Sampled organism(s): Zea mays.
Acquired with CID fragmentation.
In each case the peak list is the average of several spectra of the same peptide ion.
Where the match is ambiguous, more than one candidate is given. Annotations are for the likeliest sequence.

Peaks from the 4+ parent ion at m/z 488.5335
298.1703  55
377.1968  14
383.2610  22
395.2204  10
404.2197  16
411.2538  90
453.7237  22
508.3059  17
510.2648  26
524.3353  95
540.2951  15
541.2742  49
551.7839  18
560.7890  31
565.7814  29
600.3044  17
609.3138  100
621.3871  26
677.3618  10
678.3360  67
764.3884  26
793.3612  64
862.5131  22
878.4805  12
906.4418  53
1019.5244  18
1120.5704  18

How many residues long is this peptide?
Peptide length = 17 residues.

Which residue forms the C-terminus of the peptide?
Arginine, i.e. R.

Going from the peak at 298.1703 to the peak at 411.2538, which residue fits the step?
The step is 113.0835; leucine or isoleucine (L/I) has residue mass 113.0841 and matches it.

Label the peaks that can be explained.
- b3, 298.1703
- a4, 383.2610
- y3, 404.2197
- b4, 411.2538
- y7++, 453.7237
- y8++, 510.2648
- b5, 524.3353
- int PTILD, 540.2951
- y4, 541.2742
- y9-H2O++, 551.7839
- y9++, 560.7890
- y10-H2O++, 600.3044
- y10++, 609.3138
- b6, 621.3871
- y5, 678.3360
- y6, 793.3612
- y7, 906.4418
- y8, 1019.5244
- y9, 1120.5704

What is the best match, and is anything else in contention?
#1 PSILIPLPTILDHHQTR (confident, 99%)

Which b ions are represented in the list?
b3, b4, b5 and b6.